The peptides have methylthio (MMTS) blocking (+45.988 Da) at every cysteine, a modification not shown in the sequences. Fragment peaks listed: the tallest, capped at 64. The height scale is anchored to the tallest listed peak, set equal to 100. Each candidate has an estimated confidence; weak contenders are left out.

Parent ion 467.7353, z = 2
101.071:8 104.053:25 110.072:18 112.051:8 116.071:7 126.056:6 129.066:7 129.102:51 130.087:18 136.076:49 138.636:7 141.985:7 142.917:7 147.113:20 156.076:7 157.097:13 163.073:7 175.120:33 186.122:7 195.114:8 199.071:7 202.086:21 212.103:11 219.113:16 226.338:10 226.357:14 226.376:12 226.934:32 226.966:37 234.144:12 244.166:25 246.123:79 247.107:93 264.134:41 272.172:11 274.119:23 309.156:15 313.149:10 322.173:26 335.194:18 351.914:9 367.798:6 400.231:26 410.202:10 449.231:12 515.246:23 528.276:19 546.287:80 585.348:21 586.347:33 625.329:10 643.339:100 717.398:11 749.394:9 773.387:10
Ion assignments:
147.113 → y1
234.144 → y2
335.194 → y3
449.231 → y4
546.287 → y5
643.339 → y6
322.173 → y6++
129.102 → y1-H2O
130.087 → y1-NH3
528.276 → y5-H2O
625.329 → y6-H2O
274.119 → b2-H2O
101.071 → a1
264.134 → a2
309.156 → internal PPN
313.149 → internal PNT
410.202 → internal PPNT
136.076 → imm Y
Putative IDs:
* QYPPNTSK, probability 0.99
Mods: none
Molecular formula: C41H63N11O14
Calculated mass: 933.4556 Da
Bond coverage: 6 of 7
Species: Homo sapiens
Precursor neutral mass: 933.456 Da

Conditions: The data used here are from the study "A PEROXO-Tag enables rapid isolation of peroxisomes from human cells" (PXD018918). Organism(s): Homo sapiens. The study introduces a peroxisome-targeted 3XHA epitope tag (PEROXO-Tag) and an anti-HA immunoprecipitation workflow for rapid isolation of peroxisomes from HEK293T cells, characterised by proteomics. Recorded for this sample: strain: HEK293T; material: whole-cell lysate; extract: none (whole-cell digest); pool: Control-PEROXO and HA-PEROXO cells combined, high pH fractionated. Digestion: trypsin. Analysis was carried out on Q Exactive HF-X.